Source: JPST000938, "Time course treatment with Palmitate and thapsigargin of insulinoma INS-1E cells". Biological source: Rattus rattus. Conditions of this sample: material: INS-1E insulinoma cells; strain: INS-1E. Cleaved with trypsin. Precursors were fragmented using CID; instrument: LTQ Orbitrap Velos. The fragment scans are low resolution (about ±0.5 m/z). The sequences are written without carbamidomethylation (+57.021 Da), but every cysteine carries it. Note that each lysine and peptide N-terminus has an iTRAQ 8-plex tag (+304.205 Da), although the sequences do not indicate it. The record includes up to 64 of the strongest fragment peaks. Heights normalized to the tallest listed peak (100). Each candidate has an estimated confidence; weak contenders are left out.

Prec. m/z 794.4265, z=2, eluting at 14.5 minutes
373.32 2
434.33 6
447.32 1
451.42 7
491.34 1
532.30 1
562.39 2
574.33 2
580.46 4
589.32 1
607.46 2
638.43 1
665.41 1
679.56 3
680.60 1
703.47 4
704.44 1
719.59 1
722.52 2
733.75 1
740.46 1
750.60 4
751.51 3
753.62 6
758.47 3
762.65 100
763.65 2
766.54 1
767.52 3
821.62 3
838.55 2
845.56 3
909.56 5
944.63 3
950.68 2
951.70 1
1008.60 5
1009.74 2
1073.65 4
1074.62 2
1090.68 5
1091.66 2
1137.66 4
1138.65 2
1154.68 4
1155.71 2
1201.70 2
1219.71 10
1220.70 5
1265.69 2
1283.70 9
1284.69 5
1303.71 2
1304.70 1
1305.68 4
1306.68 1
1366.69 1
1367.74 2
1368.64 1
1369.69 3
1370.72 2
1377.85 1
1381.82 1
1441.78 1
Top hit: EGM[Oxidation]EAAVEK (confident)
Modified residues: oxidation on M3
Precursor error: -3.2 ppm
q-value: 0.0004
Neutral mass: 1586.838 Da
Residues the ladder does not order: G2-E4
Assigned peaks: 434.33 -> b1, 451.42 -> y1, 562.39 -> y2-H2O, 580.46 -> y2, 679.56 -> y3, 680.60 -> y3 iso1, 750.60 -> y4, 767.52 -> b4, 821.62 -> y5, 838.55 -> b5, 909.56 -> b6, 1008.60 -> b7, 1009.74 -> b7 iso1, 1154.68 -> y8, 1155.71 -> y8 iso1